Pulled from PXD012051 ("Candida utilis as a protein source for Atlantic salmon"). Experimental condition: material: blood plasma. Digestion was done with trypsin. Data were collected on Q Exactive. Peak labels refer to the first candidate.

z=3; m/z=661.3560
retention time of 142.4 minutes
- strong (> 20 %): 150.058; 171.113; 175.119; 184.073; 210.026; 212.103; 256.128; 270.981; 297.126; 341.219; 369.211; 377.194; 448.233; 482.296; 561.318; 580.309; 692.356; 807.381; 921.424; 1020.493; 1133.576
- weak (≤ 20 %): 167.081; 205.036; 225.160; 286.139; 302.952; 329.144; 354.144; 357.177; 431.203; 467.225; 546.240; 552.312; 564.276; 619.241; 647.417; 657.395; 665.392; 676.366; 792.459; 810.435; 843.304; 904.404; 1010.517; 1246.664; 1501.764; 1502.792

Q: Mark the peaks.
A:
y1+	175.119
y3+	377.194
y4+	448.233
y5+	561.318
y6+	692.356
y7+	807.381
y8+	921.424
y9+	1020.493
y10+	1133.576
y11+	1246.664
y14+	1501.764
b2+	171.113
y4-NH3+	431.203
y8-NH3+	904.404
int. PN	212.103
int. PSA	256.128
int. VND	329.144
int. PSAL	369.211
int. PNPSA	467.225
int. PSALL	482.296
int. PNPSAL	580.309

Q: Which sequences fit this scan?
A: {"GLVPNPSALLVNDMLAMAR": "high"}

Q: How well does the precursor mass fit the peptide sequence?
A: m/z (calc) = 661.3569; error = -1.4 ppm.

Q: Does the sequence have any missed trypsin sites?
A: None.

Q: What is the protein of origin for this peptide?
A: Apolipoprotein B-100 (LOC123723740, A0A1S3M8S7), residues 402 to 420 (not unique: other genes encoding it, 1).

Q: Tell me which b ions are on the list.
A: b2.